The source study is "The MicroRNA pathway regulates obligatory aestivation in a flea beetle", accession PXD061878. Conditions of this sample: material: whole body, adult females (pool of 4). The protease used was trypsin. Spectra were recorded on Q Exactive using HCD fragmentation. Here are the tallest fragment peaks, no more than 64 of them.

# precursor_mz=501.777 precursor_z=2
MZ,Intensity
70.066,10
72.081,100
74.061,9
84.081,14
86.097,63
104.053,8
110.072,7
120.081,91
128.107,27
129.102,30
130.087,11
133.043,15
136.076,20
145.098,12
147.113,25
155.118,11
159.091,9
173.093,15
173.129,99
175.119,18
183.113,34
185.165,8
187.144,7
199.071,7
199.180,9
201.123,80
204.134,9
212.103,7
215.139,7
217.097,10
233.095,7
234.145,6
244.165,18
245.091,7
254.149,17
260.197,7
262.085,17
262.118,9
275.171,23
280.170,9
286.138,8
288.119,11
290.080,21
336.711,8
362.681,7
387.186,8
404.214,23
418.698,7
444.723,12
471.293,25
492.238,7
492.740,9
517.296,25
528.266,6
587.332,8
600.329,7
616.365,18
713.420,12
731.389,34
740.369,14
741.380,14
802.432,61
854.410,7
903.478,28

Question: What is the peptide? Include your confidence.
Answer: VTADVIEAGK
Estimated probability: 99%

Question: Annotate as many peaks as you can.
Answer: 72.08 = V immonium | 74.06 = T immonium | 84.08 = K-NH3 immonium | 86.10 = L/I immonium | 129.10 = y1-H2O | 130.09 = y1-NH3 | 145.10 = internal-TA-CO | 147.11 = y1 | 173.09 = internal-TA | 173.13 = a2 | 183.11 = b2-H2O | 201.12 = b2 | 204.13 = y2 | 244.17 = a3 | 254.15 = b3-H2O | 275.17 = y3 | 286.14 = internal-ADV | 288.12 = internal-TAD | 387.19 = b4 | 404.21 = y4 | 517.30 = y5 | 616.37 = y6 | 731.39 = y7 | 802.43 = y8 | 903.48 = y9

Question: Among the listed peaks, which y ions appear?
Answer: y1, y2, y3, y4, y5, y6, y7, y8 and y9.

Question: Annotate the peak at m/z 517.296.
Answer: Peak at m/z 517.296, assigned y5: the last 5 residues (IEAGK), charge 1+.

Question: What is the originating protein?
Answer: D-3-phosphoglycerate dehydrogenase (PSYICH_LOCUS5887, A0A9P0CTQ6), residues 56 to 65.